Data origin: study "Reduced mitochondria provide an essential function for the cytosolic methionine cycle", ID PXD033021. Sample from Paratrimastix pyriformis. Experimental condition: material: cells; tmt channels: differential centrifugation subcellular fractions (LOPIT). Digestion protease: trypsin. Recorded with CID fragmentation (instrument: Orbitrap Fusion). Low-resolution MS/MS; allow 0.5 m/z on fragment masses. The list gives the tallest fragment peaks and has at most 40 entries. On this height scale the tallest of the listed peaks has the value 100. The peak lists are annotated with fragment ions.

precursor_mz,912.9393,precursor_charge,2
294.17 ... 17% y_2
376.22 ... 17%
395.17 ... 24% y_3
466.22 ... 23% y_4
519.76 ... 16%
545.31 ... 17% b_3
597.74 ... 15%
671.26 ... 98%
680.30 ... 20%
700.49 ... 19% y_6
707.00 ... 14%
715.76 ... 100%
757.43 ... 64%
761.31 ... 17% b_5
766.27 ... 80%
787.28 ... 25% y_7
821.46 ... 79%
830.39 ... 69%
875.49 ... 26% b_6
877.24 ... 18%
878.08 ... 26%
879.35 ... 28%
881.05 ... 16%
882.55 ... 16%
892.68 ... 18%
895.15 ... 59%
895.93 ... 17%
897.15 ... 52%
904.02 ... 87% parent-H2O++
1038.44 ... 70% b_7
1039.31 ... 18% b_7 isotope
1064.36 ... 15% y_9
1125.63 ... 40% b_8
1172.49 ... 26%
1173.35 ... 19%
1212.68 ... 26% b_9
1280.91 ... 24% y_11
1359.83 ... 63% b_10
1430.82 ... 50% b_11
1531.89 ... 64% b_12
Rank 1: (tmt)-MIASENYSSFATQF (0.99)
PTMs: a TMT 6/10/11-plex tag on the N-terminus | Molecular formula: C79[13C]4H122N17[15N]O26S | Monoisotopic mass: 1823.8603 Da | Explained intensity: 42% | Source protein: Serine hydroxymethyltransferase (PAPYR_5925, A0ABQ8UKY6) | Residues the ladder does not order: M1-A3, S4-E5, Q13-F14